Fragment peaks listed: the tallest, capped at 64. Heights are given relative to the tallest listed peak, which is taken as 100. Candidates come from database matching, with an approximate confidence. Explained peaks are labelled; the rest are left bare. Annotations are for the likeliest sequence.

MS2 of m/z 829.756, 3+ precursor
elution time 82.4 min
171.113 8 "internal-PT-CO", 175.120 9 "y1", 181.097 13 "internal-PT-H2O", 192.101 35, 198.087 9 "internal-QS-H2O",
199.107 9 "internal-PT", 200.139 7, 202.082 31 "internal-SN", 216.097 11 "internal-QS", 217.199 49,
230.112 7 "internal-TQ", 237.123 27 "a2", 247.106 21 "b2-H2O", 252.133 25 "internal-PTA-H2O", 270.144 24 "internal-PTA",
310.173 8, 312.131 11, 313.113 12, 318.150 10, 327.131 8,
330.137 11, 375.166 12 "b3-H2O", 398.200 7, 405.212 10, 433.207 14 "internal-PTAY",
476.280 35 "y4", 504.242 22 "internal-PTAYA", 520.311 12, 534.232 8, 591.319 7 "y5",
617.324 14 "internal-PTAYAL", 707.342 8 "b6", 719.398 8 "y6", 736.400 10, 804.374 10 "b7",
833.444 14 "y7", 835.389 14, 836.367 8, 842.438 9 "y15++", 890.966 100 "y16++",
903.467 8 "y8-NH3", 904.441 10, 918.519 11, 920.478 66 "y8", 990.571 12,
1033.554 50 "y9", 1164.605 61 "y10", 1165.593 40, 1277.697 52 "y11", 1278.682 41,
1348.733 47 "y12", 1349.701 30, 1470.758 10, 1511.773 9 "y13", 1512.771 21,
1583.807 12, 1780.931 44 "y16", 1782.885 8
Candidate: YTQSNIPTAYALMLSNKDSITR, 99%
Elemental formula: C108H175N29O36S | Calculated monoisotopic mass: 2486.2475 Da | Intensity explained: 66% | Bond coverage: 13 of 21 | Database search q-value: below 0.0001 | Protein's organism: Streptococcus mutans

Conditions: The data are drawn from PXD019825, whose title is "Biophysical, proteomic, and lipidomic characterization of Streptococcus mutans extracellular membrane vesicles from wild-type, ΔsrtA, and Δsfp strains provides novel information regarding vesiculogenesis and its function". Taxon: Streptococcus mutans serotype C. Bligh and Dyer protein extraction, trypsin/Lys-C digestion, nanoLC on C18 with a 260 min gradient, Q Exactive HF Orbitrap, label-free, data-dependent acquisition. Sample conditions: material: cytoplasmic membrane; medium: Terleckyj defined medium; genotype: sfp deletion. Proteins were subjected to digestion with trypsin. The mass spectrometer used for acquisition was Q Exactive HF.